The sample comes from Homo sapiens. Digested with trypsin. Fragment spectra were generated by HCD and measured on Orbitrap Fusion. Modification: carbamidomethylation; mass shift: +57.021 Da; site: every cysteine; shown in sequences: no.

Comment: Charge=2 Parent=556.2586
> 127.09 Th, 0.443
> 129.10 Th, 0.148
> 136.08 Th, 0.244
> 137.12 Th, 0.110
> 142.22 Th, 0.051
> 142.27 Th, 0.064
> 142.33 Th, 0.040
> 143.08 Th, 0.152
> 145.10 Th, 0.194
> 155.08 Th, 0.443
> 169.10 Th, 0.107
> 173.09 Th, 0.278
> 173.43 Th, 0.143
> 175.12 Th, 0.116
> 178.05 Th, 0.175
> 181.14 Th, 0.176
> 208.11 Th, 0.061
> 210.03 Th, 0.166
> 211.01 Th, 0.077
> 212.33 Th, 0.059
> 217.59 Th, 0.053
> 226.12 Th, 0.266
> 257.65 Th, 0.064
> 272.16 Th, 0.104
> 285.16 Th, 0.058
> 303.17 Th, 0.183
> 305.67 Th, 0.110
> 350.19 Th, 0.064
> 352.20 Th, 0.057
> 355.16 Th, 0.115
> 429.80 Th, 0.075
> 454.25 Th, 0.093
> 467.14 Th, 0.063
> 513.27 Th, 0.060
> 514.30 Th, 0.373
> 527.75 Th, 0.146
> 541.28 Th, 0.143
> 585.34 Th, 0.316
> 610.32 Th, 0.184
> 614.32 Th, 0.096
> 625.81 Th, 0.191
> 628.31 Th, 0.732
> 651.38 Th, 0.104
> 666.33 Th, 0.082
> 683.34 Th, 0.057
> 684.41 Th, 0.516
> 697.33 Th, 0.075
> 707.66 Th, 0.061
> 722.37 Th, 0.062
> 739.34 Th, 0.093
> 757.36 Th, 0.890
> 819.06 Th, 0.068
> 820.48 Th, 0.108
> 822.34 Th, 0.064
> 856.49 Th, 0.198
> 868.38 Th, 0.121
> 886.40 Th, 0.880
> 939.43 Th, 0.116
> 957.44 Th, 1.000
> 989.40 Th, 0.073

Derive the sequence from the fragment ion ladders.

Neutral precursor mass: 1110.503 Da, from m/z 556.2586 at charge 2+.

Beginning at water plus a proton (19.018), read the y ions from the C-terminus:
y1 181.14: +162.12 = R(+6.02)
y3 454.25: +273.11 = a gap that may be C(+57.02) + L/I, or S + W (this step gives no order)
y4 541.28: +87.03 = S
y5 628.31: +87.03 = S
y6 757.36: +129.05 = E
y7 886.40: +129.04 = E
y8 957.44: +71.04 = A
How far from the last y ion to MH+? 154.07 = a gap that may be G + P (this step gives no order)

From the N-terminus, the b series, with one proton (1.007) as its origin:
b2 155.08: +154.07 = a gap that may be G + P (this step gives no order)
b3 226.12: +71.04 = A
b4 355.16: +129.04 = E

Putting the steps together: [154.07]AEESS[273.11]R(+6.02). This is not a full sequence.

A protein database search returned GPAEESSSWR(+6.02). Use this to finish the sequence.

154.07 Da is GP, whose residues add up to 154.074.
273.11 Da is SW, whose residues add up to 273.111.
Total: 1110.504 Da calculated, 1110.503 Da from the precursor.

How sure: 99%
Peak identities:
y8 957.44
y6 757.36
y7 886.40
y5 628.31
a2 127.09
b2 155.08
b3 226.12
y1 181.14
y9++ 527.75
y4 541.28
y7-H2O 868.38
y8-H2O 939.43
b4 355.16
internal PA 169.10
y6-H2O 739.34
y3 454.25
y2-NH3 350.19
b3-H2O 208.11